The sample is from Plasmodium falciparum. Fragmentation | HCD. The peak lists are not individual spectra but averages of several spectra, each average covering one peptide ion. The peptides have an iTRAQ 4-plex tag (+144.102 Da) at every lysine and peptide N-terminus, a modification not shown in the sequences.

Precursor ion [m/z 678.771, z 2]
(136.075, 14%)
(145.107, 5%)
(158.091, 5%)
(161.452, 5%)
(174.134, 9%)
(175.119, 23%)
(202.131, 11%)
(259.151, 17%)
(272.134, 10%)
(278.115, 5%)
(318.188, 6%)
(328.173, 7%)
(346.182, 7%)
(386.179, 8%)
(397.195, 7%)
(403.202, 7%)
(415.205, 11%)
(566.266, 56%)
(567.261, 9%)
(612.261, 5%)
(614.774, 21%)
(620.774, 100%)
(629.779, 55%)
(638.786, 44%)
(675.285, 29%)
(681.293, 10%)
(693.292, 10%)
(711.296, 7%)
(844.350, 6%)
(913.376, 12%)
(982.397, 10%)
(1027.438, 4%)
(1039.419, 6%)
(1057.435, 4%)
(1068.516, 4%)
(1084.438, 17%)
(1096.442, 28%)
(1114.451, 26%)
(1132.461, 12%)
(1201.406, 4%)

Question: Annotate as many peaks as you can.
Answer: 566.266 = y4 | 629.779 = p-H3PO4(2+) | 175.119 = y1 | 259.151 = b2 | 1084.438 = b9-H3PO4 | 136.075 = imm(Y) | 913.376 = y7-H3PO4 | 202.131 = b1 | 415.205 = b4-H3PO4 | 693.292 = b6-H3PO4 | 272.134 = y2-NH3 | 681.293 = y5 | 174.134 = a1 | 567.261 = y4 13C | 386.179 = y3-NH3 | 346.182 = b3 | 328.173 = b3-H2O | 403.202 = y3 | 844.350 = y6 | 318.188 = a3 | 278.115 = YN internal | 158.091 = y1-NH3 | 145.107 = cleaved tag | 1057.435 = y9-H3PO4

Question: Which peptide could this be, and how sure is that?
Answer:
1) GGSS(+79.97)YDYNNR	0.98

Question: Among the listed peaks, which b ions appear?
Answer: b1, b2 and b3.